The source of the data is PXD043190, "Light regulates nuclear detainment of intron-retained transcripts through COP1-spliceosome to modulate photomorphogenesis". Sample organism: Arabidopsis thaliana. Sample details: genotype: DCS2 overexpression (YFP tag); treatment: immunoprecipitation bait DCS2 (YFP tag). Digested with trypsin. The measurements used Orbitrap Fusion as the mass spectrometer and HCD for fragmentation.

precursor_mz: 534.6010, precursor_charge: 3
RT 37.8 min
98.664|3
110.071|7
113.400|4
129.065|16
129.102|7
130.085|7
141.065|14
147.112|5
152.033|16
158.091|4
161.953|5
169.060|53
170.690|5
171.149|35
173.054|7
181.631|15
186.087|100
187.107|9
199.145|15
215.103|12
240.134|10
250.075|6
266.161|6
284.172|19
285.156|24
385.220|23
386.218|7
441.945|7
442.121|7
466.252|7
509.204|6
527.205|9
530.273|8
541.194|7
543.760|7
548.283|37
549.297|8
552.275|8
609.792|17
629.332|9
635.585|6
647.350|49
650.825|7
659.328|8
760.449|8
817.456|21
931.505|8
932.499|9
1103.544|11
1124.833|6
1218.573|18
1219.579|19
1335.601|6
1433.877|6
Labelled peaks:
- 147.112: y1 +K
- 284.172: y2 +H
- 385.220: y3 +T
- 548.283: y4 +Y
- 647.350: y5 +V
- 817.456: y7 +GI
- 931.505: y8 +N
- 466.252: y8 2+
- 1103.544: y10 +GD
- 552.275: y10 2+
- 1218.573: y11 +D
- 609.792: y11 2+
- 659.328: y12 2+ +V
- 186.087: b2 +GQ
- 285.156: b3 +V
- 129.102: y1-H2O
- 130.085: y1-NH3
- 266.161: y2-H2O
- 530.273: y4-H2O
- 629.332: y5-H2O
- 543.760: y10-NH3 2+
- 169.060: b2-NH3
- 158.091: a2
- 171.149: int. VV-CO
- 173.054: int. DG
- 187.107: int. VD-CO
- 199.145: int. VV
- 215.103: int. VD
- 110.071: imm(H)
- 1219.579: y11 13C
Putative peptide: GQVVDGDNGIVYTHK - almost certain
Mods: none | Chemical formula: C69H108N20O24 | Precursor mass error: -2.1 ppm | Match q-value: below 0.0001 | Observed mass: 1600.781 Da | Residues whose order the peaks leave open: G1-Q2, G6-D7, G9-I10